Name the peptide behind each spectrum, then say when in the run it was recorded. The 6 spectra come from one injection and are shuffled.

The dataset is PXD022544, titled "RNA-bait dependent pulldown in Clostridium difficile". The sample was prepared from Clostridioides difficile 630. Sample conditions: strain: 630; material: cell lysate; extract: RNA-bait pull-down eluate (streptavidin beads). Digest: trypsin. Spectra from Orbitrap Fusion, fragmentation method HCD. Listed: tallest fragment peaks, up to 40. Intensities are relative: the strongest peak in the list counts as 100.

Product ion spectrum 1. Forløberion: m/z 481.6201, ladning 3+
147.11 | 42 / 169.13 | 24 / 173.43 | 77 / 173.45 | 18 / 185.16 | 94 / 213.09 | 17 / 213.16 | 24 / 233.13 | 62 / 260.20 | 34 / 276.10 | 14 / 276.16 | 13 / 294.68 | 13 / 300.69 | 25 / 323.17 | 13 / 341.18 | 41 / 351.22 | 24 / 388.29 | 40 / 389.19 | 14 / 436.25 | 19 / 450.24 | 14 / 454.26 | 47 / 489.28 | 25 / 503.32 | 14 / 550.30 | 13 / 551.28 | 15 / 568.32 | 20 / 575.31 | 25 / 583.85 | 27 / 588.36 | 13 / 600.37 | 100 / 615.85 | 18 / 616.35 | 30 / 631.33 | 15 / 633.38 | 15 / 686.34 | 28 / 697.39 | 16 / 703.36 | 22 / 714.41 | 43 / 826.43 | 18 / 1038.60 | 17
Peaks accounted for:
y1: 147.11
a2: 185.16
PD internal: 213.09
b2: 213.16
y2: 260.20
M[+15.9949]Q internal: 276.10
y5²⁺: 300.69
PDK internal: 341.18
y3: 388.29
M[+15.9949]QI internal: 389.19
PDKI internal: 454.26
y4: 503.32
y10-CH4SO²⁺: 583.85
a5: 588.36
y5: 600.37
y10²⁺: 615.85
b5: 616.35
y6-NH3: 697.39
y6: 714.41
y9-CH4SO: 1038.60
Match: IVKM[+15.9949]QINPDKIK
Reliability: very strong
Recorded at 19.1 min

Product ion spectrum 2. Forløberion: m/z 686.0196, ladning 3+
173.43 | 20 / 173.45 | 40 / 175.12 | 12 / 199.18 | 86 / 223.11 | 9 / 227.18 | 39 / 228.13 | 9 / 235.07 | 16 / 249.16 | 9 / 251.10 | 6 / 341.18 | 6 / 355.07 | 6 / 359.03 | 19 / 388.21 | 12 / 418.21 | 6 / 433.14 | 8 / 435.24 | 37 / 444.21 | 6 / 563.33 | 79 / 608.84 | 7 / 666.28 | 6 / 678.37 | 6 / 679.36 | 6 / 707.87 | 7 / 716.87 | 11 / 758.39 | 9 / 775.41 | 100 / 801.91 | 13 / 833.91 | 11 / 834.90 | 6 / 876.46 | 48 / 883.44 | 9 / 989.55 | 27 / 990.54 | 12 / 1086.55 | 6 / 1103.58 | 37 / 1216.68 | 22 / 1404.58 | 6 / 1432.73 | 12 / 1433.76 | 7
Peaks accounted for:
y1: 175.12
a2: 199.18
YS-CO internal: 223.11
b2: 227.18
LN internal: 228.13
SM[+15.9949] internal: 235.07
YS internal: 251.10
PDK internal: 341.18
y6²⁺: 388.21
y3-NH3: 418.21
y3: 435.24
SELN internal: 444.21
y4: 563.33
y10²⁺: 608.84
y5: 678.37
y12-H2O²⁺: 707.87
y12²⁺: 716.87
y6-NH3: 758.39
y6: 775.41
y14-CH4SO²⁺: 801.91
y14²⁺: 833.91
y7: 876.46
y8: 989.55
y9-NH3: 1086.55
y9: 1103.58
y10: 1216.68
y12: 1432.73
Match: ILYSM[+15.9949]SELNLTPDKPYR
Reliability: very strong
Recorded at 27.7 min

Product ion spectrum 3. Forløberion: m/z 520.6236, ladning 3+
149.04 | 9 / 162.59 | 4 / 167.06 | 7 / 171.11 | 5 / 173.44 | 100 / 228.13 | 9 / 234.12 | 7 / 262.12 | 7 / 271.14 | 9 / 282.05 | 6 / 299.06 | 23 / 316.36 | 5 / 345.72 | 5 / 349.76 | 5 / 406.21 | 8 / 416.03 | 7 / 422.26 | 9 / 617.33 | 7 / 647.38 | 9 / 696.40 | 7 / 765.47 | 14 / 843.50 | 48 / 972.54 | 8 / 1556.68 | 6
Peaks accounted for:
b2: 171.11
b3: 228.13
GVN internal: 271.14
y4: 406.21
y8²⁺: 422.26
y11²⁺: 617.33
y6: 647.38
y8: 843.50
y9: 972.54
Match: GIGVNFEPVKISGSR
Reliability: very strong
Recorded at 28.2 min

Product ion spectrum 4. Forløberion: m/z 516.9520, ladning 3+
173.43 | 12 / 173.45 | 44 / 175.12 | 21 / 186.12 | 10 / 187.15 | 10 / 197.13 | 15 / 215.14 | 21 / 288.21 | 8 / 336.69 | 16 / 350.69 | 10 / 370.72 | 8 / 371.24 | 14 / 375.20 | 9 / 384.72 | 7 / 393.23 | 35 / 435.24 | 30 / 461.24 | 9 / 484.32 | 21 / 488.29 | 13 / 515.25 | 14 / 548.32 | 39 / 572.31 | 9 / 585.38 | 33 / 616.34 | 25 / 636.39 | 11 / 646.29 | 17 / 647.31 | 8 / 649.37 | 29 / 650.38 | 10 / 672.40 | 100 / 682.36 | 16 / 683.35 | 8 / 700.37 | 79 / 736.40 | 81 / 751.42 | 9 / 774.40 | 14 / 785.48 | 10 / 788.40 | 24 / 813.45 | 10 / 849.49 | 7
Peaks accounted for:
y1: 175.12
b2: 186.12
TI-CO internal: 187.15
TI-H2O internal: 197.13
TI internal: 215.14
y2: 288.21
b7²⁺: 350.69
y3-CH4SO: 371.24
y3: 435.24
y4-CH4SO: 484.32
y4: 548.32
b5: 572.31
y5-CH4SO: 585.38
y5: 649.37
y6-CH4SO: 672.40
y12²⁺: 682.36
b7: 700.37
y6: 736.40
b8: 813.45
y7: 849.49
Match: GKKEEGAISTIM[+15.9949]LR
Reliability: very strong
Recorded at 22.9 min

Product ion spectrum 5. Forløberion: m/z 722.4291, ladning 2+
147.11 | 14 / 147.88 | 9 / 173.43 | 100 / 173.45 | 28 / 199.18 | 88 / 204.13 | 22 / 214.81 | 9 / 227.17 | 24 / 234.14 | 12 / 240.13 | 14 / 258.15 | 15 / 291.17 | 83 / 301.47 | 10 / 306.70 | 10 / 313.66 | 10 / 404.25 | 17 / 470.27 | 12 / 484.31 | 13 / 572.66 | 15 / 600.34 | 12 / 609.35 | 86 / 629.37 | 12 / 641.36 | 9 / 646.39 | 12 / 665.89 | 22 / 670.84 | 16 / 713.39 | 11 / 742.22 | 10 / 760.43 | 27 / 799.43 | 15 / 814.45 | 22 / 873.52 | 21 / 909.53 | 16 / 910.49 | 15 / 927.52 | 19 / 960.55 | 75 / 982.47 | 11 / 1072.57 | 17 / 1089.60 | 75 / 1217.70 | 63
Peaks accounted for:
y1: 147.11
a2: 199.18
y2: 204.13
b2: 227.17
KE-H2O internal: 240.13
KE internal: 258.15
y3: 291.17
y4: 404.25
LNNK internal: 470.27
b4: 484.31
y11-H2O²⁺: 600.34
y11²⁺: 609.35
y6-NH3: 629.37
y6: 646.39
y12²⁺: 665.89
y7: 760.43
y8: 873.52
y9: 960.55
y10-NH3: 1072.57
y10: 1089.60
y11: 1217.70
Match: IIKESLNNKISGK
Reliability: very strong
Recorded at 19.2 min

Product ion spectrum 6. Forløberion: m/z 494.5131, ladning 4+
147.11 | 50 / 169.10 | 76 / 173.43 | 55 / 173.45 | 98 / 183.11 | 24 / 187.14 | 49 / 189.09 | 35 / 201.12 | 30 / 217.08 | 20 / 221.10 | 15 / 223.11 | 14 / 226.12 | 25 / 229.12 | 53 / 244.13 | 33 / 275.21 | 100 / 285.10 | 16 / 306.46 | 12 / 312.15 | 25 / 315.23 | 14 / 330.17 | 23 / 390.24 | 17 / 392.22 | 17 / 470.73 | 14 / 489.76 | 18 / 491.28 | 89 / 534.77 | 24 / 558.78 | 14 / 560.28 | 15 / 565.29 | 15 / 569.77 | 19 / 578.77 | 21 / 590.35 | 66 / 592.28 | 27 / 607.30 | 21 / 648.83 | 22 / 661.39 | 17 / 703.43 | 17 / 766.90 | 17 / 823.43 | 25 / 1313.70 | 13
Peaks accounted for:
y1: 147.11
DT-CO internal: 189.09
a2: 201.12
DT internal: 217.08
b2: 229.12
DK internal: 244.13
y2: 275.21
b3-H2O: 312.15
b3: 330.17
y3: 390.24
y4: 491.28
y5: 590.35
b10²⁺: 607.30
y6: 661.39
y13²⁺: 766.90
y14²⁺: 823.43
Match: IDTLNKNHYNTAVTDKK
Reliability: very strong
Recorded at 18.1 min